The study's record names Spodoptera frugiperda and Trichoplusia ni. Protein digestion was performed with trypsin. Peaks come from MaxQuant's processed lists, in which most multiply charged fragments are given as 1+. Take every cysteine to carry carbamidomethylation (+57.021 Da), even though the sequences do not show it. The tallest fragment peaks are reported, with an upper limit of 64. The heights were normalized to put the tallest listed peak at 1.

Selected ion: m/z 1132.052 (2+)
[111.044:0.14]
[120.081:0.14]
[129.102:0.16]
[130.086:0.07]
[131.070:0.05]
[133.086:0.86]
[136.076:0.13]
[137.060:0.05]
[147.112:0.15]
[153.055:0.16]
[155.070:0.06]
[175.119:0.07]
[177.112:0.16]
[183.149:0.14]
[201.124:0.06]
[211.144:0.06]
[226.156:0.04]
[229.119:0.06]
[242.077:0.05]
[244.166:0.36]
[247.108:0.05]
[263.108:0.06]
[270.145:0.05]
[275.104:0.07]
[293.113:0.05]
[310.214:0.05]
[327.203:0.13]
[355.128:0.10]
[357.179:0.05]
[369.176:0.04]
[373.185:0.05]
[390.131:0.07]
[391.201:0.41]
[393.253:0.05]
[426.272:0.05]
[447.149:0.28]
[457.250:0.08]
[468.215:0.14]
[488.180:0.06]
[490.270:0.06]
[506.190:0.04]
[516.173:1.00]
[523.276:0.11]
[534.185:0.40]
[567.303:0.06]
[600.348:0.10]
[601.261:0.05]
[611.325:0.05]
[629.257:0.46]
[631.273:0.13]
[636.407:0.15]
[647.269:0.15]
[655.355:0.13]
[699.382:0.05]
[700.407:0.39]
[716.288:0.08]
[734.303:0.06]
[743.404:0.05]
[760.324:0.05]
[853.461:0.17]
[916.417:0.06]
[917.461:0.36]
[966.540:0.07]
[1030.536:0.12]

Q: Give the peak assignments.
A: 147.112 y1; 244.166 y2; 391.201 y3; 490.270 y4; 700.407 y6; 917.461 y8; 1030.536 y9; 275.104 b2; 390.131 b3; 447.149 b4; 534.185 b5; 647.269 b6; 734.303 b7; 129.102 y1-H2O; 130.086 y1-NH3; 226.156 y2-H2O; 327.203 y3-CH4SO; 426.272 y4-CH4SO; 636.407 y6-CH4SO; 853.461 y8-CH4SO; 966.540 y9-CH4SO; 516.173 b5-H2O; 629.257 b6-H2O; 716.288 b7-H2O; 916.417 b9-H2O; 247.108 a2; 506.190 a5; 183.149 internal-PI-CO; 201.124 internal-SL; 211.144 internal-PI; 229.119 internal-ID; 310.214 internal-PIV; 457.250 internal-PIVM[Oxidation]; 136.076 Imm-Y

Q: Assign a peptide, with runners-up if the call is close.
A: [Gln->pyro-Glu]-QYDGSLSSIDALLGCPIVM[Oxidation]PK - confident

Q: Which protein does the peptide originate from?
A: Fanconi anemia group D2 protein (LOC118262539, A0A9R0CUR9, Spodoptera frugiperda), residues 690 to 710; the same sequence is also encoded elsewhere (other genes: 1).

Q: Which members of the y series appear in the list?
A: y1, y2, y3, y4, y6, y8 and y9.